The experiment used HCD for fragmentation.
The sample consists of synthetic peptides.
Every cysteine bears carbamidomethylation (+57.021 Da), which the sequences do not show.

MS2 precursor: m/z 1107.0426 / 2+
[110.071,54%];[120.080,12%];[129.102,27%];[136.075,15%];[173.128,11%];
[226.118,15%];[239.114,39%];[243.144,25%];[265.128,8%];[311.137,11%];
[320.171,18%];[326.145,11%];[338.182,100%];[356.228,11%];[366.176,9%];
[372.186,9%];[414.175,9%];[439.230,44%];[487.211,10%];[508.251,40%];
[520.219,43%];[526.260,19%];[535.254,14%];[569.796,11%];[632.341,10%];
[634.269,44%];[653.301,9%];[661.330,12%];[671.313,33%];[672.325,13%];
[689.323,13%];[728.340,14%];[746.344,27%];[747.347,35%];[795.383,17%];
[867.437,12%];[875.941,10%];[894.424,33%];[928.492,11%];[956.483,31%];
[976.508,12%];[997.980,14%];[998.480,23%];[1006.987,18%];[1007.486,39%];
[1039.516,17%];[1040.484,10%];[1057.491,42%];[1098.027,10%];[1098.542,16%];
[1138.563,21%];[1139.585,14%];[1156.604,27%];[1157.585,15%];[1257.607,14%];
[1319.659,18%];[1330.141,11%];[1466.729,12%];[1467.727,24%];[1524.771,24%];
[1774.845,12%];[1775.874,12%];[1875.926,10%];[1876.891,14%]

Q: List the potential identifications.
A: TVHTSYGPITVYFLNKEDE
Est. probability: 99%

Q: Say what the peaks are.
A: 520.22 y4, 634.27 y5, 747.35 y6, 894.42 y7, 1057.49 y8, 1257.61 y10, 1467.73 y12, 1524.77 y13, 1774.85 y15, 1875.93 y16, 1006.99 y17^2, 338.18 b3, 439.23 b4, 526.26 b5, 689.32 b6, 746.34 b7, 956.48 b9, 1156.60 b11, 1319.66 b12, 1466.73 b13, 1138.56 y9-H2O, 997.98 y17-H2O^2, 998.48 y17-NH3^2, 320.17 b3-H2O, 508.25 b5-H2O, 671.31 b6-H2O, 728.34 b7-H2O, 1039.52 b10-H2O, 569.80 b11-H2O^2, 173.13 a2, 661.33 a6, 928.49 a9, 1098.03 p-H2O^2, 1098.54 p-NH3^2, 239.11 HT internal, 243.14 NK internal, 311.14 YF internal, 326.15 HTS internal, 356.23 LNK internal, 372.19 NKE internal, 487.21 NKED internal, 110.07 imm. H, 120.08 imm. F, 136.08 imm. Y, 1007.49 y17^2 M+1

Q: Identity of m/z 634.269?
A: Peak at m/z 634.269, assigned y5: the last 5 residues (NKEDE), charge 1+.

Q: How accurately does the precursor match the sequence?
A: The expected m/z is 1107.0417, making the error +0.8 ppm.

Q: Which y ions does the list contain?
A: y4, y5, y6, y7, y8, y10, y12, y13, y15, y16 and y17.